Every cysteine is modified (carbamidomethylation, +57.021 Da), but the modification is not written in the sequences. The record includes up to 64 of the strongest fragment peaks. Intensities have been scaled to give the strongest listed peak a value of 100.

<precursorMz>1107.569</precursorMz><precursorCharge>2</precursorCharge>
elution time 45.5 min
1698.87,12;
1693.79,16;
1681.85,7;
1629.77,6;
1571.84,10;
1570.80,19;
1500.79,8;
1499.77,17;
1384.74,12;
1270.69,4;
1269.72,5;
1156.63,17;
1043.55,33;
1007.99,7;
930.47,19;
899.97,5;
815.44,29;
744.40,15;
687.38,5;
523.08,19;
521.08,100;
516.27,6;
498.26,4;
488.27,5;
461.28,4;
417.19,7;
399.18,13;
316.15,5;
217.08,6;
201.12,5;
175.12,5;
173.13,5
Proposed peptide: SLSEVQADDLILDAGPESAKR (confidence 99%)
PTMs: none
Theoretical neutral mass: 2213.1176 Da
Share of listed intensity explained: 59%
Bond coverage: 15 of 20
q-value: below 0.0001
From protein: Phosphoglycerate kinase (pgk, B8H4J9)
Protein's organism: Caulobacter vibrioides
Assignments:
1698.87,12 [y16];
1693.79,16 [?];
1681.85,7 [y16-NH3];
1629.77,6 [?];
1571.84,10 [?];
1570.80,19 [y15];
1500.79,8 [?];
1499.77,17 [y14];
1384.74,12 [y13];
1270.69,4 [?];
1269.72,5 [y12];
1156.63,17 [y11];
1043.55,33 [y10];
1007.99,7 [?];
930.47,19 [y9];
899.97,5 [?];
815.44,29 [y8];
744.40,15 [y7];
687.38,5 [y6];
523.08,19 [?];
521.08,100 [?];
516.27,6 [b5];
498.26,4 [b5-H2O];
488.27,5 [a5];
461.28,4 [y4];
417.19,7 [b4];
399.18,13 [b4-H2O];
316.15,5 [internal SEV];
217.08,6 [internal SE];
201.12,5 [b2];
175.12,5 [y1];
173.13,5 [a2]

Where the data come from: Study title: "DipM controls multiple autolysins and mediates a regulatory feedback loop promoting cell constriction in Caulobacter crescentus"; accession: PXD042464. The origin of the sample is Caulobacter vibrioides. The sample: strain: NA1000 derivative; material: cells; extract: anti-FLAG co-immunoprecipitation after formaldehyde crosslinking. The peptides come from proteins digested with trypsin. Spectra were recorded on Q Exactive Plus using HCD fragmentation.